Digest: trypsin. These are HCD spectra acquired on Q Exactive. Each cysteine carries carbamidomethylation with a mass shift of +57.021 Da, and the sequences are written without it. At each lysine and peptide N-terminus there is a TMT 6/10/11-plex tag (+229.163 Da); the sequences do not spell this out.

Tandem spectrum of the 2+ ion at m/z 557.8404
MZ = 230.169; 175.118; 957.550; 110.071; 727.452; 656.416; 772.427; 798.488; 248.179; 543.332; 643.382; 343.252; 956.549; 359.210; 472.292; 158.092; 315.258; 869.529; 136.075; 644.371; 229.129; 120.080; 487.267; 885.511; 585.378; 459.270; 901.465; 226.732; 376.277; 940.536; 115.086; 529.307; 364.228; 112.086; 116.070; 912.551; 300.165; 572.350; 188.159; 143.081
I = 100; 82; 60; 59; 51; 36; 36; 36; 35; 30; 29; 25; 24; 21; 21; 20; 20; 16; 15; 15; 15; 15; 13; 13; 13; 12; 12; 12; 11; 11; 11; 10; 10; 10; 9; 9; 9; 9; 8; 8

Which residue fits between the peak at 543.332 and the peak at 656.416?
Gap of 113.084 observed, consistent with residue mass 113.084 for leucine or isoleucine (L/I).

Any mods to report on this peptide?
None.

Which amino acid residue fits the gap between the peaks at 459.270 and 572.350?
Subtraction gives 113.080, which matches the residue mass of leucine or isoleucine (L/I) (113.084).

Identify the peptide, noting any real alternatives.
  IEALAAAAR, 99%

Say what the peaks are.
175.118	y1
459.270	y5
572.350	y6
643.382	y7
772.427	y8
343.252	b1
472.292	b2
543.332	b3
656.416	b4
727.452	b5
798.488	b6
869.529	b7
158.092	y1-NH3
229.129	y2-NH3
300.165	y3-NH3
315.258	a1
115.086	AA-CO internal
143.081	AA internal
112.086	imm. R-NH3
230.169	intact tag

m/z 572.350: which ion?
m/z 572.350: y6, the last 6 residues (LAAAAR), charge 1+.

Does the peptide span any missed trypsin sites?
No missed cleavages.

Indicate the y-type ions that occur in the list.
y1, y5, y6, y7 and y8.

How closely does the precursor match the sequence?
The theoretical value, m/z 557.8427, yields a relative error of -4.2 ppm.